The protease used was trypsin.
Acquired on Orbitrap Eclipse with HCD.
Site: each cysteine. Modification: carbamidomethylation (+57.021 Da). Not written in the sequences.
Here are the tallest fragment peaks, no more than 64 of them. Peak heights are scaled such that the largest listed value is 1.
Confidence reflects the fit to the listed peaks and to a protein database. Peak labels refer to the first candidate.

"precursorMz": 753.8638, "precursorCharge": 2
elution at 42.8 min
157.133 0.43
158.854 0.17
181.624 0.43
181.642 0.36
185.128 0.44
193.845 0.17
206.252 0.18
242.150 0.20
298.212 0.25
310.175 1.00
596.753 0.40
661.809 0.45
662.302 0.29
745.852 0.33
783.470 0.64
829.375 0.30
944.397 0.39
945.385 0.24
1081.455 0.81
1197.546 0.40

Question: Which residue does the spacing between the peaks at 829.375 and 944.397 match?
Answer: Observed 115.022, residue mass 115.027, matched to aspartate (D).

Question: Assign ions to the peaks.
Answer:
* 310.175 = y2
* 829.375 = y6
* 944.397 = y7
* 1081.455 = y8
* 661.809 = y10²⁺
* 185.128 = b2
* 298.212 = b3
* 1197.546 = b10
* 596.753 = y9-NH3²⁺
* 157.133 = a2
* 242.150 = internal LQ

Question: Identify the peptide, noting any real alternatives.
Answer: ALLQHDFEQDYK - 99%

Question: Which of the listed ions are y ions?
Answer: y2, y6, y7, y8 and y10.

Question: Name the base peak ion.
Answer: m/z 310.175 represents y2, namely the last 2 residues (YK), charge 1+.

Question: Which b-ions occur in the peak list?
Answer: b2, b3 and b10.